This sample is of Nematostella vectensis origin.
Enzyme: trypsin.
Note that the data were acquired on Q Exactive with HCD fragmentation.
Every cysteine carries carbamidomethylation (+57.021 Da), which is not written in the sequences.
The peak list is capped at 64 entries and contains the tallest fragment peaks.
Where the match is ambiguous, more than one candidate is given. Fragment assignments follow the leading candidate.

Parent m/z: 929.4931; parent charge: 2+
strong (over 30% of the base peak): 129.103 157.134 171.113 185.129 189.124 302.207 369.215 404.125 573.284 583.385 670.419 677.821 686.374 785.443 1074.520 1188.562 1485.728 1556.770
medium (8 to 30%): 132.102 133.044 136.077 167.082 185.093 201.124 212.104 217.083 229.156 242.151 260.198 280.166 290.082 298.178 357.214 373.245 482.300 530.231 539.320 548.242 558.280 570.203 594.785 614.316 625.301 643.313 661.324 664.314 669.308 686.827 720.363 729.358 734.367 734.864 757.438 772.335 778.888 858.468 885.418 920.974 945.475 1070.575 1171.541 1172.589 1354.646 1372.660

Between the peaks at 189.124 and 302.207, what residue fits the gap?
A residue mass of 113.084, that of leucine or isoleucine (L/I), matches the observed gap of 113.083.

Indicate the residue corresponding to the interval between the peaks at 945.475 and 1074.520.
The gap amounts to 129.045; the matching residue is glutamate (E) at residue mass 129.043.

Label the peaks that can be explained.
132.10 is y1 +L | 189.12 is y2 +G | 302.21 is y3 +L | 373.25 is y4 +A | 670.42 is y7 +PSL | 357.21 is b3 +KVE | 573.28 is b5 +SE | 686.37 is b6 +I | 785.44 is b7 +V | 945.48 is b8 +C | 1074.52 is b9 +E | 1188.56 is b10 +N | 594.79 is b10^2+ | 643.31 is b11^2+ +P | 686.83 is b12^2+ +S | 1485.73 is b13 +L | 1556.77 is b14 +A | 778.89 is b14^2+ | 171.11 is y2-H2O | 1171.54 is b10-NH3 | 1354.65 is b12-H2O | 677.82 is b12-H2O^2+ | 734.37 is b13-H2O^2+ | 920.97 is parent-NH3^2+ | 157.13 is internal LA-CO | 167.08 is internal PS-H2O | 185.09 is internal PS | 185.13 is internal LA | 201.12 is internal SL | 212.10 is internal NP | 217.08 is internal ES | 242.15 is internal ALG | 280.17 is internal PSL-H2O | 290.08 is internal CE | 298.18 is internal PSL | 369.22 is internal PSLA | 404.13 is internal CEN | 482.30 is internal PSLAL | 539.32 is internal PSLALG | 133.04 is immonium C(cam) | 734.86 is b13-H2O^2+ M+1

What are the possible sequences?
KVESEIVCENPSLALGL (high, 99%)

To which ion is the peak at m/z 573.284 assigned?
The peak at m/z 573.284 comes from b5, that is, the first 5 residues (KVESE), charge 1+.

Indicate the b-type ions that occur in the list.
b3, b5, b6, b7, b8, b9, b10, b11, b12, b13 and b14.

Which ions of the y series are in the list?
y1, y2, y3, y4 and y7.